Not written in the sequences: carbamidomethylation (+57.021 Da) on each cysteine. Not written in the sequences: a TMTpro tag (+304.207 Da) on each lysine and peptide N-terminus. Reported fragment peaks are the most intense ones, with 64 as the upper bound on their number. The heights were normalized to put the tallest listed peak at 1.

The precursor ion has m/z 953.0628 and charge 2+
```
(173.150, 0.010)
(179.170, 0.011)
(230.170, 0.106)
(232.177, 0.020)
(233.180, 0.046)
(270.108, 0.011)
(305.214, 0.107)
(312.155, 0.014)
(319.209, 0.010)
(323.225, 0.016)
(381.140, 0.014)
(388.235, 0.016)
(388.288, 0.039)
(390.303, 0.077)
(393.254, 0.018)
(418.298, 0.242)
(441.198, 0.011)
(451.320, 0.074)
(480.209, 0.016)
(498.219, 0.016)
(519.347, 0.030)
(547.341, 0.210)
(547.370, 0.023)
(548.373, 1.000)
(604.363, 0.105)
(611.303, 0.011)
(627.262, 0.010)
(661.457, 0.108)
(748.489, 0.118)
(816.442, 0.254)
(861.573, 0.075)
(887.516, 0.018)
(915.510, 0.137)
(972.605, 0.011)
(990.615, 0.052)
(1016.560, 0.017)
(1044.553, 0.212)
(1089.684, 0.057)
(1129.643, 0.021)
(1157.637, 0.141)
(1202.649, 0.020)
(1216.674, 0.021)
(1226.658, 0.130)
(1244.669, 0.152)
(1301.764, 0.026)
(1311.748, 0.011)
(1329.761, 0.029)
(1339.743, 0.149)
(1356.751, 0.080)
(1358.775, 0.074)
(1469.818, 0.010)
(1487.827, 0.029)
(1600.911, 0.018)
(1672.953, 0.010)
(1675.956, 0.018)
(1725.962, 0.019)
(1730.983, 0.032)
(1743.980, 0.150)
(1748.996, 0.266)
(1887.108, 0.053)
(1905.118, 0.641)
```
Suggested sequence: LEGPDVELSLPK
Assignment confidence: 99%
Chemical formula: C74[13C]14H147N15[15N]4O26
Monoisotopic mass: 1904.1116 Da
Backbone bonds with an ion: 10 of 11
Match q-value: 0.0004
Taxon: Python bivittatus
Precursor neutral mass: 1904.111 Da
Order not fixed by the main ion series: P4-D5
Peak labels:
- 270.108: int. GPD
- 305.214: cleaved tag
- 312.155: int. PDV
- 390.303: a1
- 418.298: b1
- 441.198: int. PDVE
- 451.320: y1
- 519.347: a2
- 547.341: b2
- 548.373: y2
- 604.363: b3
- 661.457: y3
- 748.489: y4
- 816.442: b5
- 861.573: y5
- 887.516: a6
- 915.510: b6
- 972.605: y6-H2O
- 990.615: y6
- 1016.560: a7
- 1044.553: b7
- 1089.684: y7
- 1129.643: a8
- 1157.637: b8
- 1216.674: a9
- 1226.658: b9-H2O
- 1244.669: b9
- 1301.764: y9
- 1339.743: b10-H2O
- 1358.775: y10
- 1469.818: y11-H2O
- 1487.827: y11
- 1905.118: precursor

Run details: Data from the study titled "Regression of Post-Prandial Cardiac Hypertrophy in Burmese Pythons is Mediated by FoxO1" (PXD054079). Biological source: Python bivittatus. Experimental condition: material: heart ventricle tissue; mixed: pooled feeding timepoints (TMT multiplex). Digestion was done with trypsin. Source instrument: Q Exactive HF-X. Processing: isotope clusters collapsed and converted to charge 1; other peaks left as measured.